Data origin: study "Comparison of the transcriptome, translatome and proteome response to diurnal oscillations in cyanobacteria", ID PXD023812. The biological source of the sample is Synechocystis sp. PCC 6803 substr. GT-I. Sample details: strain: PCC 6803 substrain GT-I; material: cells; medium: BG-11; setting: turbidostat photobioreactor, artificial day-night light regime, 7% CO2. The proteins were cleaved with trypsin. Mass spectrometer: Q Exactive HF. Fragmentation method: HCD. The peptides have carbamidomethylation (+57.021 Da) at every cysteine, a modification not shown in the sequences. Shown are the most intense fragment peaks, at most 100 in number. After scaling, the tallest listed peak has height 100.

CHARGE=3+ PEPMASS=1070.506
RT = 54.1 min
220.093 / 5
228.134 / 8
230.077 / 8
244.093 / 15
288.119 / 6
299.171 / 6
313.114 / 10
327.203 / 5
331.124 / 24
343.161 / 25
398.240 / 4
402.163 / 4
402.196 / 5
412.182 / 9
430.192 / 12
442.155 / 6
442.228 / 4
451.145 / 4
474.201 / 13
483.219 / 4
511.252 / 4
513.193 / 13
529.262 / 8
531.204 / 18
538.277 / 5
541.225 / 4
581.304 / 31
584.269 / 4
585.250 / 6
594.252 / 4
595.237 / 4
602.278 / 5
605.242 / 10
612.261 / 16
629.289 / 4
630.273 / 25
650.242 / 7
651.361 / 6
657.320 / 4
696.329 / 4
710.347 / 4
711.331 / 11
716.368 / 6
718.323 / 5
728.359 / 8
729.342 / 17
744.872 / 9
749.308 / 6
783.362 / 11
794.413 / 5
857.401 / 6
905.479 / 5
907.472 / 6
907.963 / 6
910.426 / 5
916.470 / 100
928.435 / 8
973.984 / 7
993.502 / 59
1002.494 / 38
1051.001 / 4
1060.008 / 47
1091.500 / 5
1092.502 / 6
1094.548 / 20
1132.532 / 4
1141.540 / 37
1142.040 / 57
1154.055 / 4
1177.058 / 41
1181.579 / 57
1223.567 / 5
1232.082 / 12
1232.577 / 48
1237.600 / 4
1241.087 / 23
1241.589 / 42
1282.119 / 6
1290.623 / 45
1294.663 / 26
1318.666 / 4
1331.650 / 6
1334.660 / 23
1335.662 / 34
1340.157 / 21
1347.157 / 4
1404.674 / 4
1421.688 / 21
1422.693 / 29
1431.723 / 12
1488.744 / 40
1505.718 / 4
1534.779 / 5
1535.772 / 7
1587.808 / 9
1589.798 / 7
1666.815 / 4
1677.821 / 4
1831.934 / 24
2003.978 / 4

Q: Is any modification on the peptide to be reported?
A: Yes, it carries deamidation on Q5 and deamidation on N11.

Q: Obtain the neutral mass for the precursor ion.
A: That works out to 3208.496 Da: (m/z − 1.00728) × 3.

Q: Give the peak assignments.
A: 581.304 y5, 696.329 y6 +D, 783.362 y7 +S, 993.502 y9 +PI, 1094.548 y10 +T, 1181.579 y11 +S, 1294.663 y12 +L, 1431.723 y13 +H, 716.368 y13²⁺, 1488.744 y14 +G, 744.872 y14²⁺, 1587.808 y15 +V, 794.413 y15²⁺, 1831.934 y17 +PF, 916.470 y17²⁺, 973.984 y18²⁺ +D, 2003.978 y19 +G, 1002.494 y19²⁺, 1060.008 y20²⁺ +N(+0.98), 1141.540 y21²⁺ +Y, 1177.058 y22²⁺ +A, 1241.087 y23²⁺ +Q, 1290.623 y24²⁺ +V, 1340.157 y25²⁺ +V, 1404.674 y26²⁺ +Q(+0.98), 288.119 b3 +AES, 402.163 b4 +N, 531.204 b5 +Q(+0.98), 630.273 b6 +V, 729.342 b7 +V, 857.401 b8 +Q, 928.435 b9 +A, 1091.500 b10 +Y, 907.472 y17-H2O²⁺, 907.963 y17-NH3²⁺, 1051.001 y20-H2O²⁺, 1132.532 y21-H2O²⁺, 1232.082 y23-H2O²⁺, 1232.577 y23-NH3²⁺, 1282.119 y24-NH3²⁺, 1331.650 y25-NH3²⁺, 513.193 b5-H2O, 612.261 b6-H2O, 711.331 b7-H2O, 910.426 b9-H2O, 602.278 a6, 228.134 int VQ, 244.093 int NQ(+0.98), 299.171 int VQA, 313.114 int ESN-H2O, 327.203 int VVQ, 331.124 int ESN, 343.161 int NQ(+0.98)V, 398.240 int VVQA, 430.192 int SNQ(+0.98)V, 442.228 int NQ(+0.98)VV, 451.145 int YN(+0.98)GD, 538.277 int PFVGH, 651.361 int PFVGHL, 1092.502 b10 iso1, 1142.040 y21²⁺ iso1, 1241.589 y23²⁺ iso1

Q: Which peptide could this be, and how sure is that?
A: AESNQ(+0.98)VVQAYN(+0.98)GDPFVGHLSTPISDSAFTR
Confidence: high, 90%
Not ruled out: AESN(+0.98)QVVQAYN(+0.98)GDPFVGHLSTPISDSAFTR - very low, 5%

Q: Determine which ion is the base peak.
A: m/z 916.470 is labelled y17²⁺, which refers to the last 17 residues (PFVGHLSTPISDSAFTR), charge 2+.

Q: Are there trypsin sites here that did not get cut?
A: Zero.

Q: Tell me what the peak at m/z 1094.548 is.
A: Assignment for m/z 1094.548: y10, i.e. the last 10 residues (TPISDSAFTR), charge 1+.